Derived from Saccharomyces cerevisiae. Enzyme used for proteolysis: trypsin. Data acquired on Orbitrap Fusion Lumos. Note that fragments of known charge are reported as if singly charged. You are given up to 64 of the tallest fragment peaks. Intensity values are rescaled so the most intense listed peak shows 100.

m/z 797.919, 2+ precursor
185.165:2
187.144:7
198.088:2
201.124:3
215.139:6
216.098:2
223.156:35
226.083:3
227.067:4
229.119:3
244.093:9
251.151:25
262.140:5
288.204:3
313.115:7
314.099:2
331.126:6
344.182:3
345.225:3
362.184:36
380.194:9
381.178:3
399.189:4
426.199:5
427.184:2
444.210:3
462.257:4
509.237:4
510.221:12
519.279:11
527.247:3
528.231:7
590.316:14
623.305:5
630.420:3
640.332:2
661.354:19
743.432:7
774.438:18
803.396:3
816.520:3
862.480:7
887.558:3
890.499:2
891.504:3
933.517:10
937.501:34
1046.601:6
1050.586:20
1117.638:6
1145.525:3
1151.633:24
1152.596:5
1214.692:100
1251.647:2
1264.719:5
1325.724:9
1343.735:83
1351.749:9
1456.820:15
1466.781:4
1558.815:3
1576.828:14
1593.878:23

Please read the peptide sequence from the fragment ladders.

Precursor: m/z 797.919; charge: 2+; neutral mass: 1593.823 Da.

y series, C-terminal end first, starting from the mass of water plus a proton (19.018):
y2 262.140: +243.122 = perhaps D + K, or R + S (order unknown)
y4 462.257: +200.117 = perhaps L/I + S, or T + V (order unknown)
y5 519.279: +57.022 = G
y6 590.316: +71.037 = A
y7 661.354: +71.038 = A
y8 774.438: +113.084 = L/I
y9 937.501: +163.063 = Y
y10 1050.586: +113.085 = L/I
y11 1151.633: +101.047 = T
y12 1264.719: +113.086 = L/I
y13 1351.749: +87.030 = S
y14 1466.781: +115.032 = D
Intact peptide (MH+) less the final y ion: 128.05 = Q

b ladder, read from the N-terminal end, beginning with a proton (1.007):
b2 244.093: +243.086 = perhaps D + Q, or E + N, or G + W (order unknown)
b3 331.126: +87.033 = S
b4 444.210: +113.084 = L/I

Sequence with mass gaps: QDSLTLYLAAG(200.117 Da)(243.122 Da). Each L may be isoleucine.

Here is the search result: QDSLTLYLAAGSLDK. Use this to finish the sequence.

Gap 200.117 -> SL (200.116)
Gap 243.122 -> DK (243.122)
The peptide's calculated mass is 1593.825 Da.

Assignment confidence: confident
Peaks accounted for: 216.098 = a2 | 226.083 = b2-H2O | 227.067 = b2-NH3 | 244.093 = b2 | 262.140 = y2 | 313.115 = b3-H2O | 314.099 = b3-NH3 | 331.126 = b3 | 426.199 = b4-H2O | 427.184 = b4-NH3 | 444.210 = b4 | 462.257 = y4 | 519.279 = y5 | 527.247 = b5-H2O | 528.231 = b5-NH3 | 590.316 = y6 | 640.332 = b6-H2O | 661.354 = y7 | 774.438 = y8 | 803.396 = b7-H2O | 937.501 = y9 | 1050.586 = y10 | 1151.633 = y11 | 1264.719 = y12 | 1351.749 = y13 | 1466.781 = y14